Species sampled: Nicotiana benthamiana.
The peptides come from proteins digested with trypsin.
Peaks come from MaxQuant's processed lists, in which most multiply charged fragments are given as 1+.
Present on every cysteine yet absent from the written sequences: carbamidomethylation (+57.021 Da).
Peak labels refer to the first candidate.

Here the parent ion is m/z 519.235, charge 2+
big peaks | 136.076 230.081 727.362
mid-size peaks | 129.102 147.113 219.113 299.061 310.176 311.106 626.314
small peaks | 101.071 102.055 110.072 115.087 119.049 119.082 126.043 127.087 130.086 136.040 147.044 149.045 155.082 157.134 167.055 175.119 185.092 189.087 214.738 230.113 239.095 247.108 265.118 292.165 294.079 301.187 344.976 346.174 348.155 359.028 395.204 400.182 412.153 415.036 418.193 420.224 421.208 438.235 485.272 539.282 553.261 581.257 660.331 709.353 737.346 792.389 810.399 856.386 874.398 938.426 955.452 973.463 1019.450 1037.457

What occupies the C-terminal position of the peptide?
Lysine, i.e. K.

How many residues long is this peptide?
8 amino acid residues.

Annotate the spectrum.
{"147.11": "y(1) +K", "310.18": "y(2) +Y", "438.24": "y(3) +Q", "539.28": "y(4) +T", "626.31": "y(5) +S", "727.36": "y(6) +T", "874.40": "y(7) +M[+15.9949]", "311.11": "b(2) +YM[+15.9949]", "412.15": "b(3) +T", "129.10": "y(1)-H2O", "130.09": "y(1)-NH3", "292.17": "y(2)-H2O", "420.22": "y(3)-H2O", "421.21": "y(3)-NH3", "709.35": "y(6)-H2O", "810.40": "y(7)-CH4SO", "856.39": "y(7)-H2O", "247.11": "b(2)-CH4SO", "348.16": "b(3)-CH4SO", "1037.46": "prec", "189.09": "internal-TS", "230.11": "internal-TQ", "418.19": "internal-TSTQ", "101.07": "immonium Q", "136.08": "immonium Y"}

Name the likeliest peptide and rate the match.
* YM[+15.9949]TSTQYK - 99%